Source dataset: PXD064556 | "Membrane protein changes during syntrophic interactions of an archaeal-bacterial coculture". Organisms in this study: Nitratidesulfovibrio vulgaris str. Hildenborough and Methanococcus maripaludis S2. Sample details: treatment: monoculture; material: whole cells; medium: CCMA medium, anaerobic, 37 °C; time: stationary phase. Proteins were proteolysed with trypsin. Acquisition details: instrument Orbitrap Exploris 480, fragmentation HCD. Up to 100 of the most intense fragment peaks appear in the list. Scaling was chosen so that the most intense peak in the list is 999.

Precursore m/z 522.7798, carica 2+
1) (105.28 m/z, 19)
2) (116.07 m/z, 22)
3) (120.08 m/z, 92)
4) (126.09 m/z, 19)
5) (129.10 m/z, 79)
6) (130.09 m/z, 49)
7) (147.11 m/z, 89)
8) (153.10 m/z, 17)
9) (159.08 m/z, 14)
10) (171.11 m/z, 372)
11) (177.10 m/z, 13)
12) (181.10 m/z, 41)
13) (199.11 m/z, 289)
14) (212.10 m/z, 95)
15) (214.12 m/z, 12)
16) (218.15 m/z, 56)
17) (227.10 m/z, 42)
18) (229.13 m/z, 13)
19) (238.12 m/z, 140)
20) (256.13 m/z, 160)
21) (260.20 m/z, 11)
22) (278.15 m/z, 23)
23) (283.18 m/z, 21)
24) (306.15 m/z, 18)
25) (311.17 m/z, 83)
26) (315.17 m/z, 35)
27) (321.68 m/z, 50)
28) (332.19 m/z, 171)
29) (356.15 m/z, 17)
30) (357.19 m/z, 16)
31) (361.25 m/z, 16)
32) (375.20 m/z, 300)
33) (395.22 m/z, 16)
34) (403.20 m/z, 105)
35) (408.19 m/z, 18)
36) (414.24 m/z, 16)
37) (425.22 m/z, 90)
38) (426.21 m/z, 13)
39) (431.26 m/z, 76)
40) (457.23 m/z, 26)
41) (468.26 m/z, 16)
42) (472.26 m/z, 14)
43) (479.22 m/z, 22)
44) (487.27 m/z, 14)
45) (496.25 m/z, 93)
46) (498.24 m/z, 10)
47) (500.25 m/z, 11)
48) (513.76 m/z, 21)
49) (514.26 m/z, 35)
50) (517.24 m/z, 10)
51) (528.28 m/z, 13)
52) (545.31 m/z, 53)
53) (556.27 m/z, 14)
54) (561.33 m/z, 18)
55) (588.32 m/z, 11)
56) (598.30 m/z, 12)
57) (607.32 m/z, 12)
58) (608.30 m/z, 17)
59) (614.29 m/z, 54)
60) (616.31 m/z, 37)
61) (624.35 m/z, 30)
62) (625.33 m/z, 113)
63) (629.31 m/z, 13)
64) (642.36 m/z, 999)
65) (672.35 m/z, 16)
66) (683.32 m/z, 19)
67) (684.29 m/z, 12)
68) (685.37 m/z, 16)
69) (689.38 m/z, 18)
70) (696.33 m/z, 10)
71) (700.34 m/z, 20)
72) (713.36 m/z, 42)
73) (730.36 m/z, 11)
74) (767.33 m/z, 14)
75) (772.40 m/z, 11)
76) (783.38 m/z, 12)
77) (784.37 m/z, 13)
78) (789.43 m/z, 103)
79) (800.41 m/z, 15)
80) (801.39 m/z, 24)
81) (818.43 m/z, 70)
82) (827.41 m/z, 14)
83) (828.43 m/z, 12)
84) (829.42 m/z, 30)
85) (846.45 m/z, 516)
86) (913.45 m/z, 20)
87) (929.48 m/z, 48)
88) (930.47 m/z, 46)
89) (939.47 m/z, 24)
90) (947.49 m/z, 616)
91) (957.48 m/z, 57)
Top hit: PTGFPNVNAK
ID confidence: 0.99
Modified residues: none
Formula: C47H73N13O14
Error: +4.8 ppm
Share of listed intensity explained: 85%
Backbone bonds with an ion: 9 of 9
Organism: Methanococcus maripaludis
Neutral mass: 1043.545 Da
Peptide ends: one end was not made by the enzyme
Fragment annotation: 120.08 is immonium F, 129.10 is y1-H2O, 130.09 is y1-NH3, 147.11 is y1, 159.08 is internal-TG, 171.11 is a2, 181.10 is b2-H2O, 199.11 is b2, 212.10 is internal-PN, 214.12 is internal-NV, 218.15 is y2, 238.12 is b3-H2O, 256.13 is b3, 306.15 is internal-TGF, 311.17 is internal-PNV, 315.17 is y3-NH3, 321.68 is y6++, 332.19 is y3, 375.20 is a4, 395.22 is y7++, 403.20 is b4, 414.24 is y4-NH3, 425.22 is internal-PNVN, 431.26 is y4, 496.25 is internal-PNVNA, 500.25 is b5, 514.26 is parent-NH3++, 528.28 is y5-NH3, 545.31 is y5, 614.29 is b6, 625.33 is y6-NH3, 642.36 is y6, 685.37 is a7, 696.33 is b7-NH3, 713.36 is b7, 772.40 is y7-NH3, 789.43 is y7, 827.41 is b8, 829.42 is y8-NH3, 846.45 is y8, 929.48 is y9-H2O, 930.47 is y9-NH3, 947.49 is y9